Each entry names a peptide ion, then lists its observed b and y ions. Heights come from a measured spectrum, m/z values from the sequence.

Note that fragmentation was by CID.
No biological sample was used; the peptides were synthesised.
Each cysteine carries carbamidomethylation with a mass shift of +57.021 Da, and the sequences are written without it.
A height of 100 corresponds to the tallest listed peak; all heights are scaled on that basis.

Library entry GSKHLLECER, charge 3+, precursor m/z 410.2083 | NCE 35
<peaks>
145.061:3 [b2]
175.119:8 [y1]
205.611:1 [b4(2+)]
232.600:2 [y3(2+)]
262.153:10 [b5(2+)]
297.121:2 [y4(2+)]
304.162:10 [y2]
318.695:49 [b6(2+)]
353.663:15 [y5(2+)]
383.216:15 [b7(2+)]
463.232:5 [b8(2+)]
464.192:43 [y3]
478.735:15 [y7(2+)]
523.299:29 [b5]
527.753:8 [b9(2+)]
542.782:29 [y8(2+)]
586.298:2 [y9(2+)]
593.235:100 [y4]
636.383:4 [b6]
706.319:21 [y5]
765.425:1 [b7]
819.403:2 [y6]
</peaks>

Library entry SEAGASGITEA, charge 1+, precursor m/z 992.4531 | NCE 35
<peaks>
320.145:1 [y3]
416.178:4 [b5]
490.251:6 [y5]
503.210:7 [b6]
560.231:8 [b7]
577.283:18 [y6]
648.320:6 [y7]
673.315:64 [b8]
705.341:14 [y8]
774.363:33 [b9]
776.378:32 [y9]
903.405:100 [b10]
905.421:1 [y10]
</peaks>

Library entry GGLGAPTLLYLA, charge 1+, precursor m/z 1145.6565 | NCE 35
<peaks>
554.293:1 [b7]
592.370:1 [y5]
667.377:5 [b8]
780.461:15 [b9]
790.471:18 [y7]
861.508:6 [y8]
943.525:43 [b10]
1056.609:100 [b11]
</peaks>

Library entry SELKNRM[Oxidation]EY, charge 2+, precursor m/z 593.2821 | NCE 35
<peaks>
182.081:2 [y1]
217.082:11 [b2]
330.166:9 [b3]
364.706:2 [b6(2+)]
428.703:10 [y6(2+)]
438.224:6 [b7(2+)]
458.261:4 [b4]
485.245:100 [y7(2+)]
502.745:50 [b8(2+)]
549.766:3 [y8(2+)]
572.304:4 [b5]
614.260:6 [y4]
728.405:42 [b6]
856.398:16 [y6]
875.440:2 [b7]
969.482:6 [y7]
</peaks>

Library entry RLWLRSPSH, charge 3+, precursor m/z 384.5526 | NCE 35
<peaks>
156.077:34 [y1]
214.100:2 [y4(2+)]
243.109:2 [y2]
270.192:2 [b2]
340.162:4 [y3]
348.693:1 [y6(2+)]
363.232:25 [b5(2+)]
406.748:6 [b6(2+)]
427.194:4 [y4]
441.733:3 [y7(2+)]
455.275:5 [b7(2+)]
456.272:4 [b3]
498.275:100 [y8(2+)]
569.356:3 [b4]
</peaks>

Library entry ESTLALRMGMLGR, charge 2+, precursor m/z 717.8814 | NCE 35
<peaks>
232.140:2 [y2]
318.130:2 [b3]
345.224:4 [y3]
386.222:2 [b7(2+)]
410.718:2 [y7(2+)]
431.214:1 [b4]
467.260:2 [y8(2+)]
476.265:4 [y4]
502.251:4 [b5]
502.778:2 [y9(2+)]
533.286:14 [y5]
545.773:2 [b10(2+)]
559.320:7 [y10(2+)]
602.315:2 [b11(2+)]
609.844:6 [y11(2+)]
615.335:2 [b6]
630.826:2 [b12(2+)]
653.360:100 [y12(2+)]
664.327:33 [y6]
771.436:9 [b7]
820.428:1 [y7]
902.476:3 [b8]
933.512:2 [y8]
959.498:4 [b9]
1004.549:2 [y9]
1090.538:7 [b10]
1117.633:2 [y10]
1203.622:6 [b11]
1260.644:13 [b12]
</peaks>